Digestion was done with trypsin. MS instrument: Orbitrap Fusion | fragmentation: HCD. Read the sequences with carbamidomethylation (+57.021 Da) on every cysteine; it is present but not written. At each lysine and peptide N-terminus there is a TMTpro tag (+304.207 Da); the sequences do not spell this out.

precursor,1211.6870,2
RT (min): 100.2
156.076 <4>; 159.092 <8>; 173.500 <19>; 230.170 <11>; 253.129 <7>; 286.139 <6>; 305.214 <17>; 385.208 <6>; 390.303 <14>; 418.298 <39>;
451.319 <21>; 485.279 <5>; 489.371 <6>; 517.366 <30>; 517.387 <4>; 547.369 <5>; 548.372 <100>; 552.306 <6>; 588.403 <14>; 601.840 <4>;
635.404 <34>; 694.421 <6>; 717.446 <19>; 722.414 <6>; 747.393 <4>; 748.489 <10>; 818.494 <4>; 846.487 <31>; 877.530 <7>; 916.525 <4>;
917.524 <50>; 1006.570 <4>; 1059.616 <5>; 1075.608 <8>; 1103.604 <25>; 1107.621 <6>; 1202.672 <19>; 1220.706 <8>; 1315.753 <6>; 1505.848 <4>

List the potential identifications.
LVAEEAWVLTEELSPK (confidence 99%)

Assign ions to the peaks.
immonium W 159.092 | intact tag 305.214 | a1 390.303 | b1 418.298 | y1 451.319 | a2 489.371 | b2 517.366 | y2 548.372 | b3 588.403 | y3 635.404 | b4 717.446 | y4 748.489 | a5 818.494 | b5 846.487 | y5 877.530 | b6 917.524 | y6 1006.570 | a7 1075.608 | b7 1103.604 | y7 1107.621 | b8 1202.672 | y8 1220.706 | b9 1315.753 | y10 1505.848

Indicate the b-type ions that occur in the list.
b1, b2, b3, b4, b5, b6, b7, b8 and b9.

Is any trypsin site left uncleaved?
It has none.

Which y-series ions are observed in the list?
y1, y2, y3, y4, y5, y6, y7, y8 and y10.